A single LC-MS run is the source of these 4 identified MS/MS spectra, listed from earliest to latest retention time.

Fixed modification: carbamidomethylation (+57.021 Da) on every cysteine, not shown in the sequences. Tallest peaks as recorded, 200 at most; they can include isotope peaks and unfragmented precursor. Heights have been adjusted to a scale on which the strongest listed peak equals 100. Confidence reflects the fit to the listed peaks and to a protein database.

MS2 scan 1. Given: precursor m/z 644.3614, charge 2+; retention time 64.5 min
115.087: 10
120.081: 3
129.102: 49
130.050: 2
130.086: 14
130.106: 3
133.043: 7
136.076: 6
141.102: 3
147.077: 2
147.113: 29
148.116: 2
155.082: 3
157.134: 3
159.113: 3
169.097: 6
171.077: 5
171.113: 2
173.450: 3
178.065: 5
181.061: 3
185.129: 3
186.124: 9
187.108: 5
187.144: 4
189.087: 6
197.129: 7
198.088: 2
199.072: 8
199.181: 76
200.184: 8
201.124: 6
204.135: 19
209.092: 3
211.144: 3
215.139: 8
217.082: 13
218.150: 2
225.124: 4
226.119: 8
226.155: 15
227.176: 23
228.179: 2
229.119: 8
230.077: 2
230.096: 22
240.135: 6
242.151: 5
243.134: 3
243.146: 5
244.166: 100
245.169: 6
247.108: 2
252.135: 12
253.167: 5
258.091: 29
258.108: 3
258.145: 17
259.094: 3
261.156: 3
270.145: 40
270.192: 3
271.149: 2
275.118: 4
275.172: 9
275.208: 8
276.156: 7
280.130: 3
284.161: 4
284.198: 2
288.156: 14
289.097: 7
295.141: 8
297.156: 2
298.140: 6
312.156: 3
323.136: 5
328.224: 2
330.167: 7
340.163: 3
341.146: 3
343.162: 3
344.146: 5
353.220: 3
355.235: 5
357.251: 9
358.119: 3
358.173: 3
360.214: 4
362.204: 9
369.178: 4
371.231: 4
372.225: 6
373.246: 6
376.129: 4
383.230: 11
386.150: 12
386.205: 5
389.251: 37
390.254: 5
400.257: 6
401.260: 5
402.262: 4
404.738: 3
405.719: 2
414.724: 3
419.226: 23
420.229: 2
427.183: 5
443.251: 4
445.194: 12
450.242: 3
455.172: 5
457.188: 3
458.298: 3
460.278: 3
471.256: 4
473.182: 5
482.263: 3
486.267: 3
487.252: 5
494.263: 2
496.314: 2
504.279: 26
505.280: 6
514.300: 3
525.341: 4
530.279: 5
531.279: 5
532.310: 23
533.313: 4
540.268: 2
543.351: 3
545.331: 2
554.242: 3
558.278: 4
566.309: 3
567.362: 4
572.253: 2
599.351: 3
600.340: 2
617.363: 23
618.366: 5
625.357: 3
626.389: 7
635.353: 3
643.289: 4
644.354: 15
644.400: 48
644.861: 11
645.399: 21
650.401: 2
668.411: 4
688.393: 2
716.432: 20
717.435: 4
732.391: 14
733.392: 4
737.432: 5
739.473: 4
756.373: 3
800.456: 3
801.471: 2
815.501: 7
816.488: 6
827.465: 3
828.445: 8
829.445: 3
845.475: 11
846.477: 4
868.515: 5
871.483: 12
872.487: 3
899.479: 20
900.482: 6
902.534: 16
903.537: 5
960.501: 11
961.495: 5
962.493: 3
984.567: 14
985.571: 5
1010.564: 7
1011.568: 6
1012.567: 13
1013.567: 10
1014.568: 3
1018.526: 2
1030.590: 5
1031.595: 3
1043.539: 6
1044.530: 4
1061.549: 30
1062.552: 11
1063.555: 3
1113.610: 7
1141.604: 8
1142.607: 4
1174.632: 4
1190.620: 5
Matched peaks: 129.102 = y_1-H2O+ | 147.113 = y_1+ | 899.479 = b_8+ | 258.145 = y_2-H2O+ | 130.086 = y_1-NH3+ | 984.567 = a_9+ | 1012.567 = b_9+ | 871.483 = a_8+ | 1013.567 = b_9+ 13C | 1141.604 = b_10+ | 828.445 = b_7+ | 133.043 = imm C(cam) | 276.156 = y_2+ | 1113.610 = a_10+ | 900.482 = b_8+ 13C | 985.571 = a_9+ 13C | 253.167 = b_2-NH3+ | 1174.632 = y_10+ | 371.231 = y_3-H2O+ | 668.411 = b_6+ | 567.362 = b_5+ | 1142.607 = b_10+ 13C | 443.251 = y_4-NH3+ | 1014.568 = b_9+ 13C2 | 872.487 = a_8+ 13C | 270.192 = b_2+ | 829.445 = b_7+ 13C | 635.353 = precursor-H2O++ | 130.106 = y_1-H2O+ 13C | 460.278 = y_4+ | 414.724 = b_7++ | 450.242 = b_8++ | 405.719 = b_7-H2O++ | 148.116 = y_1+ 13C | 650.401 = b_6-H2O+ | 1018.526 = y_9+
Leading candidate: IRSPLTCALEK
Assignment confidence: good, 90%
Mods: only the fixed ones | Precursor mass error: +5.1 ppm | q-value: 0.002 | Neutral mass: 1286.708 Da

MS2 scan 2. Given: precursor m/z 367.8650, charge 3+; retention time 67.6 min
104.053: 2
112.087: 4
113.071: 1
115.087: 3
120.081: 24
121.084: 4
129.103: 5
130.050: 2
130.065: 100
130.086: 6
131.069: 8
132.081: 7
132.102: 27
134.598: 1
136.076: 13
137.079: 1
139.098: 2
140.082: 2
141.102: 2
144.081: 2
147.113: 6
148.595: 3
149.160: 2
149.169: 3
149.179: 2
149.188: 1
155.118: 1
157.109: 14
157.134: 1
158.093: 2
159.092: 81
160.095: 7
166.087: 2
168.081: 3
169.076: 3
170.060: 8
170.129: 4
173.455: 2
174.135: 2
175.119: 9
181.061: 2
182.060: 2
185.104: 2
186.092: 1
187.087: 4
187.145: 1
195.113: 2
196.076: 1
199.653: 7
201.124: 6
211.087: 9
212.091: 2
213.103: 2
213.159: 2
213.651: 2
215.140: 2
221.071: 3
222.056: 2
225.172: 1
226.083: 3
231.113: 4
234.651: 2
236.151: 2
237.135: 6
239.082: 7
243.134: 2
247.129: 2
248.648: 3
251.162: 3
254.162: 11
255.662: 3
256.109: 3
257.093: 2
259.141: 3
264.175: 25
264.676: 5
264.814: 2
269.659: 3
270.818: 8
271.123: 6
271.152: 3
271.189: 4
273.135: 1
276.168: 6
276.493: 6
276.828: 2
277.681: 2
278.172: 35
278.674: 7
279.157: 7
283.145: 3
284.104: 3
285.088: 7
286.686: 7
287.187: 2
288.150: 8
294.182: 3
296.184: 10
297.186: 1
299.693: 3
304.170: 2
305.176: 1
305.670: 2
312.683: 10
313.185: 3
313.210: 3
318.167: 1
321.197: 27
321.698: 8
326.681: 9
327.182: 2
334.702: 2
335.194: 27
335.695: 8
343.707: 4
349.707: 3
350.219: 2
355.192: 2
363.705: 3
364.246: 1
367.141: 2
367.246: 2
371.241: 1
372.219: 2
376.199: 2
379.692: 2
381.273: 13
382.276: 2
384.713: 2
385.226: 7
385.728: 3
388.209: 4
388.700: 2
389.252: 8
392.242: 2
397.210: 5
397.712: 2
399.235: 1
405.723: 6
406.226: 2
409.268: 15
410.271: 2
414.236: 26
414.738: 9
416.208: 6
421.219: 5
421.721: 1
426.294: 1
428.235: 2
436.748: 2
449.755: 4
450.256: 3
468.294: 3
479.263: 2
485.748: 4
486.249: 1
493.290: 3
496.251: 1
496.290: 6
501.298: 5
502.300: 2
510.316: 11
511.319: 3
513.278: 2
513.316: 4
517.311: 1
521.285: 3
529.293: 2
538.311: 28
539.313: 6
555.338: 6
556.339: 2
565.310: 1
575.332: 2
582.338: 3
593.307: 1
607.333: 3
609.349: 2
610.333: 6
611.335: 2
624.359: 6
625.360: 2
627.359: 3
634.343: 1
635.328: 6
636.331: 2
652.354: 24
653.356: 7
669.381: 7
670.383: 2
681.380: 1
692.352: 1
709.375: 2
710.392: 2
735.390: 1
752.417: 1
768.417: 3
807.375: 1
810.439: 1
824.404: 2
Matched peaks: 159.092 = imm W | 278.172 = b_4++ | 538.311 = b_4-NH3+ | 132.102 = y_1+ | 335.194 = b_5++ | 652.354 = b_5-NH3+ | 409.268 = b_3-NH3+ | 157.109 = b_2++ | 296.184 = b_2-NH3+ | 326.681 = b_5-NH3++ | 335.695 = b_5++ 13C | 278.674 = b_4++ 13C | 653.356 = b_5-NH3+ 13C | 160.095 = imm W 13C | 669.381 = b_5+ | 539.313 = b_4-NH3+ 13C | 555.338 = b_4+ | 112.087 = imm R-NH3 | 485.748 = b_7++ | 269.659 = b_4-NH3++ | 148.595 = b_2-NH3++ | 313.210 = b_2+ | 213.651 = b_3++ | 428.235 = b_6++ | 410.271 = b_3-NH3+ 13C | 670.383 = b_5+ 13C | 513.278 = RLEN internal | 247.129 = y_2+ | 556.339 = b_4+ 13C | 327.182 = b_5-NH3++ 13C | 426.294 = b_3+ | 399.235 = RLE internal | 486.249 = b_7++ 13C | 297.186 = b_2-NH3+ 13C
Leading candidate: RRLENWDI
Assignment confidence: firm, 99%
Mods: none | Precursor mass error: +0.4 ppm | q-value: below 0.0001 | Neutral mass: 1100.573 Da
Probable second peptide in the scan: MRQLWITR (3+), giving 175.119 = y_1+ | 276.168 = y_2+ | 288.150 = b_2+ | 389.252 = y_3+ | 416.208 = b_3+ | 529.293 = b_4+ | 575.332 = y_4+

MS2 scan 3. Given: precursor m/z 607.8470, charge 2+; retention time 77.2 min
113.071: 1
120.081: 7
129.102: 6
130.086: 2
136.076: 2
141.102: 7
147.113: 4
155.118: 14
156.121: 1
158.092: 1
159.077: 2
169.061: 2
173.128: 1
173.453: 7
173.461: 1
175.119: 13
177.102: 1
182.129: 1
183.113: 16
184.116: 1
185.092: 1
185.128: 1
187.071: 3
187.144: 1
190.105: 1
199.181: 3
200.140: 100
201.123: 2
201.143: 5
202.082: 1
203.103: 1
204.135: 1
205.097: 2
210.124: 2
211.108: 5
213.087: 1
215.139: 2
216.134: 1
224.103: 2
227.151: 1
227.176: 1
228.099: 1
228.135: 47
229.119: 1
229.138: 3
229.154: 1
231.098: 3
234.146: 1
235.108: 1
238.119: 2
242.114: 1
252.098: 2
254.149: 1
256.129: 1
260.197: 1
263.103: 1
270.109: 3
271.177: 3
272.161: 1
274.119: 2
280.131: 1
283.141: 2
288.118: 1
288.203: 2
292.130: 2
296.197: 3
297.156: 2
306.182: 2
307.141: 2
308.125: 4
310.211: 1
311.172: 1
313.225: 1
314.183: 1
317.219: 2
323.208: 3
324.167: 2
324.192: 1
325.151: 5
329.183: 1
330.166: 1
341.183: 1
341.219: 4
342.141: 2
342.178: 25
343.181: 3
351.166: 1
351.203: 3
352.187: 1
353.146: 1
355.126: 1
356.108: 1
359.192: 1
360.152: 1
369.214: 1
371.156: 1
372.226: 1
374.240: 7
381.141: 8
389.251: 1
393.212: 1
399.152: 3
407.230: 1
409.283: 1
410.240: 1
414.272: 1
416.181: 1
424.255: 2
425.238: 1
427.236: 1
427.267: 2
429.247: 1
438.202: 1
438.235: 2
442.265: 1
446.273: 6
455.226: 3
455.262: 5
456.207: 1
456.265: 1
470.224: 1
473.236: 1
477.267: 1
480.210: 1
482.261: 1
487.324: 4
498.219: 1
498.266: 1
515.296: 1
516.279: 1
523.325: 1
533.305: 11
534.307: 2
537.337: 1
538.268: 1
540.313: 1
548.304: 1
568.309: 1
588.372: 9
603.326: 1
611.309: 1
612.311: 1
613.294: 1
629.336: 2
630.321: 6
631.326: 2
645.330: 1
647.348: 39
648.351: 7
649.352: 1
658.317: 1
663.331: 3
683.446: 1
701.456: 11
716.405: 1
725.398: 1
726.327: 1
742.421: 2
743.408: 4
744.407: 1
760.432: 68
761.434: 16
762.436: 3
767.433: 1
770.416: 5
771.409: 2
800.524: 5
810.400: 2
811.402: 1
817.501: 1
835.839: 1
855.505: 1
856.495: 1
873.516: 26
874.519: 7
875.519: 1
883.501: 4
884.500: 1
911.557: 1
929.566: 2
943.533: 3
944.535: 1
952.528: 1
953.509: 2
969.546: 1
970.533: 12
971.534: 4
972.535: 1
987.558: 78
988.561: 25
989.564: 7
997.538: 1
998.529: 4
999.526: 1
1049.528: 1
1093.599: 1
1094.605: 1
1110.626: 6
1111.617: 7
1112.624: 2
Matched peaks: 200.140 = a_2+ | 987.558 = y_9+ | 760.432 = y_7+ | 228.135 = b_2+ | 647.348 = y_6+ | 873.516 = y_8+ | 988.561 = y_9+ 13C | 342.178 = b_3+ | 761.434 = y_7+ 13C | 175.119 = y_1+ | 970.533 = y_9-NH3+ | 533.305 = y_5+ | 989.564 = y_9+ 13C2 | 874.519 = y_8+ 13C | 648.351 = y_6+ 13C | 446.273 = y_4+ | 630.321 = y_6-NH3+ | 455.262 = b_4+ | 325.151 = b_3-NH3+ | 201.143 = a_2+ 13C | 211.108 = b_2-NH3+ | 971.534 = y_9-NH3+ 13C | 341.219 = INI internal | 743.408 = y_7-NH3+ | 762.436 = y_7+ 13C2 | 271.177 = y_2-NH3+ | 343.181 = b_3+ 13C | 229.138 = b_2+ 13C | 199.181 = IL-CO internal | 427.267 = a_4+ | 288.203 = y_2+ | 215.139 = TI internal | 324.167 = b_3-H2O+ | 534.307 = y_5+ 13C | 210.124 = b_2-H2O+ | 631.326 = y_6-NH3+ 13C | 742.421 = y_7-H2O+ | 159.077 = GT internal | 629.336 = y_6-H2O+ | 438.235 = b_4-NH3+ | 516.279 = y_5-NH3+ | 158.092 = y_1-NH3+ | 875.519 = y_8+ 13C2 | 389.251 = y_3+ | 360.152 = NSGT internal | 856.495 = y_8-NH3+ | 314.183 = a_3+ | 969.546 = y_9-H2O+ | 429.247 = y_4-NH3+ | 649.352 = y_6+ 13C2 | 372.226 = y_3-NH3+ | 855.505 = y_8-H2O+ | 187.144 = TI-CO internal | 227.176 = IL internal | 359.192 = SGTI internal | 744.407 = y_7-NH3+ 13C | 456.265 = b_4+ 13C | 254.149 = GTI-H2O internal | 202.082 = NS internal | 272.161 = GTI internal | 515.296 = y_5-H2O+ | 972.535 = y_9-NH3+ 13C2
Leading candidate: NINILNSGTIR
Assignment confidence: firm, 99%
Mods: none | Precursor mass error: +1.3 ppm | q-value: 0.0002 | Neutral mass: 1213.679 Da

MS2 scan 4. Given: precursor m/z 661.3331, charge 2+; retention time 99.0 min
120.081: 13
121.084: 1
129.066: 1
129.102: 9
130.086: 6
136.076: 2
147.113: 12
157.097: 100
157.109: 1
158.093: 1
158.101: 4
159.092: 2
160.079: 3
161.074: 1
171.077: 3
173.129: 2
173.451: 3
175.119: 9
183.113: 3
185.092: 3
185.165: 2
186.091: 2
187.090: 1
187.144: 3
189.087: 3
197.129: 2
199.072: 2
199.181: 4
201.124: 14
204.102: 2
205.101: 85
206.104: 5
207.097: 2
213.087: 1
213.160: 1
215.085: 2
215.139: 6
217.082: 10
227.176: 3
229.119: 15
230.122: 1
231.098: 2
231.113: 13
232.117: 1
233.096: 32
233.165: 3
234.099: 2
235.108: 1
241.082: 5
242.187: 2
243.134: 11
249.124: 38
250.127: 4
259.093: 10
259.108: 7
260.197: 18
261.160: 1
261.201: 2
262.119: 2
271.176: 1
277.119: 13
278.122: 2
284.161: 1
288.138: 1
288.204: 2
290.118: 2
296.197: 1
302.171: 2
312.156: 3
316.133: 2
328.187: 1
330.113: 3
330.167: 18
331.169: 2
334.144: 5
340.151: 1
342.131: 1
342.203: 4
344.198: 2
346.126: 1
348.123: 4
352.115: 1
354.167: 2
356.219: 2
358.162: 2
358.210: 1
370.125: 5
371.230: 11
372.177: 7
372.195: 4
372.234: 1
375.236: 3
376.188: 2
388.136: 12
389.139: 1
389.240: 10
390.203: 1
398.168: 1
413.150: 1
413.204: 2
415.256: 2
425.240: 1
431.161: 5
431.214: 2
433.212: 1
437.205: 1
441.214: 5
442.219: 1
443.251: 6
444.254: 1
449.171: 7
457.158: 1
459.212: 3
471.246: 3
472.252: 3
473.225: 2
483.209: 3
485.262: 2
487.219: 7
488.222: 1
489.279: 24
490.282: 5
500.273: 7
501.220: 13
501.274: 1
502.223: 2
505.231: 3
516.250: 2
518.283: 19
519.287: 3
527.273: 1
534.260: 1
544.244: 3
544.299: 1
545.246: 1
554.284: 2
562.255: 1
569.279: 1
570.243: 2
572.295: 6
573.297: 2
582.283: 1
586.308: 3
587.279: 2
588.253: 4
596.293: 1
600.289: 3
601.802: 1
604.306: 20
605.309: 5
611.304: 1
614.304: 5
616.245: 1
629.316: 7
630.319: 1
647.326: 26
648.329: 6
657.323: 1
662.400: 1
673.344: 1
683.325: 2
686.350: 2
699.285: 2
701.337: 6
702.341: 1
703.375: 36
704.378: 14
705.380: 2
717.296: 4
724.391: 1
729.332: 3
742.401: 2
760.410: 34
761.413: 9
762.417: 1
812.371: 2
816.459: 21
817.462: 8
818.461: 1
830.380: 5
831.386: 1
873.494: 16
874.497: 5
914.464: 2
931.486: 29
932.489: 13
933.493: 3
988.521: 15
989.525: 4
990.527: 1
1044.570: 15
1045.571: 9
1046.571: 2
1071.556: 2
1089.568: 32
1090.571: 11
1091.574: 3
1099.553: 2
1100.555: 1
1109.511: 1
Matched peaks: 205.101 = a_2+ | 760.410 = y_6+ | 233.096 = b_2+ | 1089.568 = y_9+ | 647.326 = y_5+ | 518.283 = y_4+ | 260.197 = y_2+ | 330.167 = TDI internal | 873.494 = y_7+ | 988.521 = y_8+ | 501.220 = IEEE internal | 388.136 = EEE internal | 147.113 = y_1+ | 371.230 = y_3-H2O+ | 1090.571 = y_9+ 13C | 389.240 = y_3+ | 129.102 = y_1-H2O+ | 761.413 = y_6+ 13C | 629.316 = y_5-H2O+ | 372.177 = IEE internal | 449.171 = b_4+ | 500.273 = y_4-H2O+ | 130.086 = y_1-NH3+ | 648.329 = y_5+ 13C | 443.251 = TDII internal | 206.104 = a_2+ 13C | 334.144 = b_3+ | 874.497 = y_7+ 13C | 431.161 = b_4-H2O+ | 370.125 = EEE-H2O internal | 342.203 = DII internal | 989.525 = y_8+ 13C | 348.123 = MTD internal | 372.195 = y_6-NH3++ | 471.246 = DIIE internal | 1091.574 = y_9+ 13C2 | 519.287 = y_4+ 13C | 312.156 = TDI-H2O internal | 330.113 = MTD-H2O internal | 544.244 = b_5-H2O+ | 316.133 = b_3-H2O+ | 1071.556 = y_9-H2O+ | 485.262 = IIEE internal | 331.169 = TDI internal 13C | 502.223 = IEEE internal 13C | 234.099 = b_2+ 13C | 242.187 = y_2-H2O+ | 356.219 = IIE internal | 261.201 = y_2+ 13C | 354.167 = IEE-H2O internal | 215.085 = b_2-H2O+ | 742.401 = y_6-H2O+ | 657.323 = b_6-H2O+ | 601.802 = y_10-H2O++ | 990.527 = y_8+ 13C2 | 630.319 = y_5-H2O+ 13C | 534.260 = a_5+ | 762.417 = y_6+ 13C2 | 389.139 = EEE internal 13C | 372.234 = y_3-H2O+ 13C | 562.255 = b_5+ | 444.254 = TDII internal 13C | 545.246 = b_5-H2O+ 13C | 501.274 = y_4-H2O+ 13C
Leading candidate: TMTDIIEEELK
Assignment confidence: firm, 99%
Mods: none | Precursor mass error: +2.5 ppm | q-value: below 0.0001 | Neutral mass: 1320.652 Da
Probable second peptide in the scan: EFLDIVDNSIR (2+), giving 175.119 = y_1+ | 277.119 = b_2+ | 288.204 = y_2+ | 375.236 = y_3+ | 390.203 = b_3+ | 489.279 = y_4+ | 505.231 = b_4+ | 604.306 = y_5+ | 703.375 = y_6+ | 816.459 = y_7+ | 931.486 = y_8+ | 1044.570 = y_9+

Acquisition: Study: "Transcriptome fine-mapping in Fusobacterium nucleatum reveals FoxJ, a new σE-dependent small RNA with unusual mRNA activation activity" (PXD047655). Sampled organism(s): Fusobacterium nucleatum subsp. nucleatum ATCC 23726. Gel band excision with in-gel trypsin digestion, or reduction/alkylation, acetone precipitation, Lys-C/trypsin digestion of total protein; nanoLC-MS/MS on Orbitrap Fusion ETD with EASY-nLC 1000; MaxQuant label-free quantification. Recorded for this sample: strain: ATCC 23726; material: cells; genome: NZ_CP028109.1. The proteins underwent trypsin digestion. Mass spectrometer: Orbitrap Fusion. Fragmentation method: HCD.